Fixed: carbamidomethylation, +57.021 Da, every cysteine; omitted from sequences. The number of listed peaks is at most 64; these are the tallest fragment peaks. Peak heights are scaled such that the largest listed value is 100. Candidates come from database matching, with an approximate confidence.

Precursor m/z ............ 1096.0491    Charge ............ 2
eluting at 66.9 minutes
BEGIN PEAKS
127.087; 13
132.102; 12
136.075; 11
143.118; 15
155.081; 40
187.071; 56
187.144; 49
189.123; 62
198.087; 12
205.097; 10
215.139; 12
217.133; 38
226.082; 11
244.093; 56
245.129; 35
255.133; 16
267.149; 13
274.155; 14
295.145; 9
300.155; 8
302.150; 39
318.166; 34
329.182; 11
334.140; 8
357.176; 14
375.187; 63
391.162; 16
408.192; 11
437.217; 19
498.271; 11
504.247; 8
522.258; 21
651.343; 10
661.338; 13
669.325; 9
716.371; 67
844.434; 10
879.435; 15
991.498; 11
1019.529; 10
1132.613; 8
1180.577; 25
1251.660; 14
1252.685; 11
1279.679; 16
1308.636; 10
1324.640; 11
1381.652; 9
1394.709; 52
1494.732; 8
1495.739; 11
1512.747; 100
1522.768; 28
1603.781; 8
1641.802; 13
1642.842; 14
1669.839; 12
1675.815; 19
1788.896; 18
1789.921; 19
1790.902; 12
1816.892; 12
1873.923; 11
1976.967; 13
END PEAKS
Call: TLGPFYPSRLFDQFFGEGL
Assignment confidence: 99%
Alternatives: none
Modifications: none; Calculated mass: 2190.0786 Da; Precursor error: +2.3 ppm; Cleavages seen: 13 of 18; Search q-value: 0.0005; Protein: Alpha-crystallin A chain (CRYAA, P02489); Position in protein: 13-31; Species: Homo sapiens; Order not fixed by the main ion series: T1-L2, G3-F5, P7-R9
Peak identities: y1 132.102, y2 189.123, y3 318.166, y4 375.187, y5 522.258, y6 669.325, y13 1512.747, y14 1675.815, y17 1976.967, b2 215.139, b9 1019.529, b10 1132.613, b11 1279.679, b12 1394.709, b13 1522.768, b14 1669.839, b15 1816.892, b16 1873.923, y3-H2O 300.155, y4-H2O 357.176, y5-H2O 504.247, y13-H2O 1494.732, b5-H2O 498.271, b6-H2O 661.338, a2 187.144, internal-GP-CO 127.087, internal-GP 155.081, internal-GE 187.071, internal-FG 205.097, internal-PF-CO 217.133, internal-DQ 244.093, internal-PF 245.129, internal-FF-CO 267.149, internal-FF 295.145, internal-GPF 302.150, internal-FGE 334.140, internal-FDQ 391.162, internal-PFY 408.192, internal-PSRLFD 716.371, Y immonium 136.075, y13-H2O iso1 1495.739

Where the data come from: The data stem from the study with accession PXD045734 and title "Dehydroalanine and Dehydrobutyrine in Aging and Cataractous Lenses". Sampled organism(s): Homo sapiens. Experimental condition: material: lens fiber cells; extract: urea-insoluble fraction; lens region: outer nucleus. The enzyme used for digestion was trypsin. Fragment spectra were generated by HCD and measured on Q Exactive.